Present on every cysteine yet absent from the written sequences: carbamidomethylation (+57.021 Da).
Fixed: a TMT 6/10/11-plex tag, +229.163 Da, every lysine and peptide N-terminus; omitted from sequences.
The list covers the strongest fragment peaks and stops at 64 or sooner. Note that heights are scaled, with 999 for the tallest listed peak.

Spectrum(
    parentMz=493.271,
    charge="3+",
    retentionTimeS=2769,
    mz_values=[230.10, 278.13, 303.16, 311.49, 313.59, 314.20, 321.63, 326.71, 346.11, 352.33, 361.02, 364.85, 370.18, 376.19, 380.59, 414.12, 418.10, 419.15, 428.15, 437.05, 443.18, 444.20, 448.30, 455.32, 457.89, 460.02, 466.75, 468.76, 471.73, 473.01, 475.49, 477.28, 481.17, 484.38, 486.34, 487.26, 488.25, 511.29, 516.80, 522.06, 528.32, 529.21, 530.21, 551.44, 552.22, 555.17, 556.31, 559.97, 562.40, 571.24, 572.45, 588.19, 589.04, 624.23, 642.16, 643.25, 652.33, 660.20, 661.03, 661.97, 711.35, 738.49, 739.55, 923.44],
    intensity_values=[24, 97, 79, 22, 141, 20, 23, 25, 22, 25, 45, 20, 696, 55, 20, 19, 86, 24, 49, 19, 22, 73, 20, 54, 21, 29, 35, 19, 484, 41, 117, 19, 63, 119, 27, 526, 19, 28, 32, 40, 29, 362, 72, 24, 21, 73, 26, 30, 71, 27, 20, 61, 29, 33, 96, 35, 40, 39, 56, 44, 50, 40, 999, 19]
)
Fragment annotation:
y5++	278.13
y3	303.16
b4++ or y6-NH3++	313.59
y6++	321.63
y7++	370.18
y4	418.10
y4 M+1	419.15
a2	444.20
y9++	475.49
prec-H2O+++	487.26
b3	529.21
b3 M+1	530.21
y5	555.17
y5 M+1	556.31
y6	642.16
y6 M+1	643.25
b5 or y7	739.55
b7	923.44
Peptide: ELGPLPSHDAGR
Confidence: very strong, 99%
Monoisotopic mass: 1476.7888 Da; Cleavages seen: 6 of 11; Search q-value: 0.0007; From protein: Solute carrier family 41 member 3 (Slc41a3, Q921R8); Location: 19-30; Species: Mus musculus; Precursor neutral mass: 1476.791 Da; Order not fixed by the main ion series: E1-G3, P4-L5, A10-R12

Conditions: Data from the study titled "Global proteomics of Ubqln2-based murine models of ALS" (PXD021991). Species listed for the study: Homo sapiens and Mus musculus. Urea lysis, reduction/alkylation, methanol-chloroform precipitation, LysC/trypsin digestion, TMT10-plex labelling, basic-pH reversed-phase fractionation (12 fractions), nanoLC C18 with SPS-MS3 on an Orbitrap Fusion. The sample: material: hippocampus; tmt channels: Ubqln2 knockout and wild type littermates mixed; method: TMT10-plex SPS-MS3, Orbitrap Fusion; fraction: 12. Protein digestion was performed with trypsin. Fragmentation by CID. Fragment tolerance: 0.5 m/z.